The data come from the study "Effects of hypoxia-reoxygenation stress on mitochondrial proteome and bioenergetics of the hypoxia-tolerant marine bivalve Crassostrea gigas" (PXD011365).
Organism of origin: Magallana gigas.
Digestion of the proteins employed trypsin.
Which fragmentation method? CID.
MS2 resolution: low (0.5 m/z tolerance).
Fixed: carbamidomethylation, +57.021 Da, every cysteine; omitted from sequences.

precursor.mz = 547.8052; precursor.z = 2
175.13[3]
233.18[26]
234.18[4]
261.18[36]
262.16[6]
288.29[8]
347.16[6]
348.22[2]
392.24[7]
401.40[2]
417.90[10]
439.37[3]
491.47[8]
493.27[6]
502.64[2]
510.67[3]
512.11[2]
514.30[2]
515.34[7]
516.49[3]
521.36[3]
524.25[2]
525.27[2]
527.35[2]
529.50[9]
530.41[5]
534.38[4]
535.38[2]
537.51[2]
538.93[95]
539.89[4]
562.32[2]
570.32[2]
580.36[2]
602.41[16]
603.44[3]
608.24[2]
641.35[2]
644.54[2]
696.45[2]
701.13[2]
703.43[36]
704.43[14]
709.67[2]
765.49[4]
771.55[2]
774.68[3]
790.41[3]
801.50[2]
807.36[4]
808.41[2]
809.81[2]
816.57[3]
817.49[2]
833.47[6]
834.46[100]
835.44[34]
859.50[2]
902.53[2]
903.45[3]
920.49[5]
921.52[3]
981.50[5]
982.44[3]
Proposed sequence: IFMTSNLIR
ID confidence: near certain
Molecular formula: C49H83N13O13S
Calculated monoisotopic mass: 1093.5954 Da
Error: +0.4 ppm
Neutral mass: 1093.596 Da
Order not shown by the fragments: N6-L7
Peak annotations: 175.13 y1; 233.18 a2; 261.18 b2; 288.29 y2; 392.24 b3; 417.90 y7(2+); 491.47 y8(2+); 493.27 b4; 515.34 y4; 538.93 precursor-H2O(2+); 562.32 b5-H2O; 602.41 y5; 603.44 y5 isotope; 703.43 y6; 704.43 y6 isotope; 790.41 b7-NH3; 807.36 b7; 808.41 b7 isotope; 834.46 y7; 835.44 y7 isotope; 902.53 b8-H2O; 903.45 b8-NH3; 920.49 b8; 921.52 b8 isotope; 981.50 y8; 982.44 y8 isotope